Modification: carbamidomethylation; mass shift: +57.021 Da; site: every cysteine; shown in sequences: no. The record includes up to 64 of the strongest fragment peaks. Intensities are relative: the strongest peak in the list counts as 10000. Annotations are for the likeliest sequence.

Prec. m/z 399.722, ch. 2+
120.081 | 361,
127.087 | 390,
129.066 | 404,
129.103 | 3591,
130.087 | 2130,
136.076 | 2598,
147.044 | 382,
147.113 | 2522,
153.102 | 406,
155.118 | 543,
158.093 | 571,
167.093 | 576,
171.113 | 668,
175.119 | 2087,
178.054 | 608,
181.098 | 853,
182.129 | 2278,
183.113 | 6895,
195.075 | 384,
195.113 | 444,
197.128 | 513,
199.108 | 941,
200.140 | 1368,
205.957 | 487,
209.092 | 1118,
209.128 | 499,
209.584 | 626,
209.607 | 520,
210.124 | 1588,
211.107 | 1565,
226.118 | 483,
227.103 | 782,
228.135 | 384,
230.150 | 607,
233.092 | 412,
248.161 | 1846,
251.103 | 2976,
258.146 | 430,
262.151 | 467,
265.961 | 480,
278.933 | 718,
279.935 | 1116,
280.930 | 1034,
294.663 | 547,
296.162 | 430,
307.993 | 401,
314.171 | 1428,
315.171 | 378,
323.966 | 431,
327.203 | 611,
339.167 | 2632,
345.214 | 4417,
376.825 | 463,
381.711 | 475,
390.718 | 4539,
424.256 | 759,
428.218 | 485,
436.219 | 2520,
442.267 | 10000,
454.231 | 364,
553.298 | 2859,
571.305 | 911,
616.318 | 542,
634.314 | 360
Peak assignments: 129.103 (y1-H2O); 130.087 (y1-NH3); 147.113 (y1); 171.113 (int. PT-CO); 181.098 (int. PT-H2O); 195.113 (int. PP); 199.108 (int. PT); 200.140 (a2); 209.092 (int. EP-H2O); 210.124 (b2-H2O); 211.107 (b2-NH3); 227.103 (int. EP); 228.135 (b2); 230.150 (y2-H2O); 248.161 (y2); 296.162 (int. PPT); 327.203 (y3-H2O); 339.167 (b3-H2O); 345.214 (y3); 390.718 (precursor-H2O²⁺); 424.256 (y4-H2O); 436.219 (b4-H2O); 442.267 (y4); 454.231 (b4); 553.298 (y5-H2O); 571.305 (y5)
Rank 1: QVEPPTK
Assignment confidence: 99%
Modifications: none | Elemental formula: C35H59N9O12 | Matched intensity: 59% | Bond coverage: 5 of 6 | Neutral mass: 797.429 Da | Order taken from the database: Q1-V2

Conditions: The sample originates from Mus musculus. Stained gel bands destained, reduced with DTT, alkylated with IAM, in-gel trypsin digestion, C18 desalting. Enzyme used for proteolysis: trypsin. How were the spectra acquired? On Q Exactive, using HCD.